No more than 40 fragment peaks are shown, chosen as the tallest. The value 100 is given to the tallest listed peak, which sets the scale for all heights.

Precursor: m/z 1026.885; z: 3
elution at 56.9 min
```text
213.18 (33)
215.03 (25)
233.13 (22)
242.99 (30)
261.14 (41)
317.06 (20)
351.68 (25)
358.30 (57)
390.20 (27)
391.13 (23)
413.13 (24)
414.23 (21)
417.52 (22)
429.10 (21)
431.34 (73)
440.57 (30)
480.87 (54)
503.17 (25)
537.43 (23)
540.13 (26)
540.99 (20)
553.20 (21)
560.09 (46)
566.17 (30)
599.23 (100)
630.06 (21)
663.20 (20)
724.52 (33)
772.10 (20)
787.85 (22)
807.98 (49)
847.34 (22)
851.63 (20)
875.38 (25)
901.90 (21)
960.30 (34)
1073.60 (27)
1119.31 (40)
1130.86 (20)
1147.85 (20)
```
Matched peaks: nothing assigned
Call: no confident match

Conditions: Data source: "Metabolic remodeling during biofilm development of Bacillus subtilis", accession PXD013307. The sample is from Bacillus subtilis subsp. subtilis NCIB 3610 = ATCC 6051 = DSM 10. Experimental condition: strain: NCIB 3610; material: pellicle biofilm cells; time: 32 h. The protease used was trypsin. Fragmentation was done with HCD. The fragment scans are low resolution (about ±0.5 m/z).